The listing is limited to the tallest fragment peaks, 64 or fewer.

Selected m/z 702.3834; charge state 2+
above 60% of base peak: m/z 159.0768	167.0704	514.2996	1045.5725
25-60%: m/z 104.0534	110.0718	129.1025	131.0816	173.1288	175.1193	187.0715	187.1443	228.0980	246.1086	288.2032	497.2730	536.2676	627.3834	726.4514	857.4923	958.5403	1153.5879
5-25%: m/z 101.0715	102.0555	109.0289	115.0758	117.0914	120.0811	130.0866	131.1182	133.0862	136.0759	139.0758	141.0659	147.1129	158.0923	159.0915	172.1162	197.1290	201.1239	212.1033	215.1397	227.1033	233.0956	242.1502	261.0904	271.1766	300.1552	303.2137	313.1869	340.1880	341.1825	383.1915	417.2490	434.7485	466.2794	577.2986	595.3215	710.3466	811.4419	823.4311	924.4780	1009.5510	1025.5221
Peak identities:
b2	159.0768
y4	514.2996
y9	1045.5725
y1	175.1193
b3-H2O	228.0980
y6	726.4514
y2	288.2032
y5	627.3834
b3	246.1086
y7	857.4923
y8	958.5403
internal-SL-CO	173.1288
a2	131.0816
y4-NH3	497.2730
imm(M)	104.0534
internal-SL	201.1239
b2-H2O	141.0659
imm(E)	102.0555
internal-TM	233.0956
internal-PE	227.1033
b4-H2O	341.1825
y1-NH3	158.0923
internal-LPE	340.1880
y3	417.2490
y2-NH3	271.1766
Possible identities: {"SASLSTMVLPELR": "99%"}
Chemical formula: C60H106N16O20S
Calculated mass: 1402.7490 Da
Error: +2.3 ppm
Explained intensity: 54%
Bonds covered: 11 of 12
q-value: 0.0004
From protein: Transcription termination factor Rho (rho, I7G6F1)
Organism: Mycolicibacterium smegmatis

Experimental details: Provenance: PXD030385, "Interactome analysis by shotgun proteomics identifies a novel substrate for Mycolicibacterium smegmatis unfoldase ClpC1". Species sampled: Mycolicibacterium smegmatis MC2 155. Anti-FLAG co-IP, SDS-PAGE, in-gel DTT/iodoacetamide and trypsin digestion, C18 desalting; Ultimate 3000 nano-LC, 150-min gradient, Q Exactive Orbitrap, data-dependent top10 HCD. Sample conditions: strain: MC2155; treatment: anti-FLAG co-immunoprecipitation. For digestion, trypsin was used. Run on Q Exactive.